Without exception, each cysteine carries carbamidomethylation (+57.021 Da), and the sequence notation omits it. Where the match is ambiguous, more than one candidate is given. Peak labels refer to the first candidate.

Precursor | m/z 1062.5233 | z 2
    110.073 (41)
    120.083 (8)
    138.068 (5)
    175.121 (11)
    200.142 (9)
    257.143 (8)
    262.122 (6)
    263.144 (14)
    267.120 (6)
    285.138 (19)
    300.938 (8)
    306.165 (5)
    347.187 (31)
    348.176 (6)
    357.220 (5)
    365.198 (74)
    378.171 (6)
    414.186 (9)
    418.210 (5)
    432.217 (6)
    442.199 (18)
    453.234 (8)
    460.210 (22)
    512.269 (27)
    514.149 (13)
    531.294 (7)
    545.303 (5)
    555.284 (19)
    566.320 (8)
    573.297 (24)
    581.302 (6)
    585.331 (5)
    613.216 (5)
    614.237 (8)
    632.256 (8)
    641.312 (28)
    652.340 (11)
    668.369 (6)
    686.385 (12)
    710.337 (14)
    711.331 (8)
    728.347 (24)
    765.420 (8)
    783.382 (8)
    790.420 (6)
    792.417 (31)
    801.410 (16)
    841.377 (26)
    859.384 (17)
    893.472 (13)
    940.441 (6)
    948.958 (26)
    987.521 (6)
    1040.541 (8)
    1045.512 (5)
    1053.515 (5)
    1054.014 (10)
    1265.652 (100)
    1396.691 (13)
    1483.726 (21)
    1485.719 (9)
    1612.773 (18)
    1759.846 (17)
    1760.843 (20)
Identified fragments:
y1 +R: 175.121
y2 +M: 306.165
y3 +F: 453.234
y4 +L: 566.320
y6 +PE: 792.417
y7 +T: 893.472
y8 +F: 1040.541
y10 +PQ: 1265.652
y11 +M: 1396.691
y12 +S: 1483.726
y13 +E: 1612.773
y14 +F: 1759.846
y15^2 +H: 948.958
b3 +NLH: 365.198
b4 +F: 512.269
b5 +E: 641.312
b6 +S: 728.347
b7 +M: 859.384
y15-NH3^2: 940.441
b3-H2O: 347.187
b6-H2O: 710.337
b7-H2O: 841.377
a2: 200.142
p-H2O^2: 1053.515
p-NH3^2: 1054.014
internal HF-CO: 257.143
internal HF: 285.138
internal HFE: 414.186
immonium H: 110.073
immonium F: 120.083
y14 iso1: 1760.843
First choice: NLHFESMPQFTPELFMR - 99%
Chemical formula: C97H142N24O26S2
Precursor error: +16.6 ppm
Bond coverage: 13 of 16
Organism: Brochothrix thermosphacta
Neutral mass: 2123.032 Da
Residues the ladder does not order: N1-L2, P8-Q9, P12-E13

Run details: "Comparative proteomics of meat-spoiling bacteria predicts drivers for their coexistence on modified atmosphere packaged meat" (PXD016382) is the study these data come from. Sample details: material: bacterial cells; medium: meat simulation medium; time: exponential growth phase. Protease: trypsin. MS instrument: Q Exactive HF-X | fragmentation: HCD.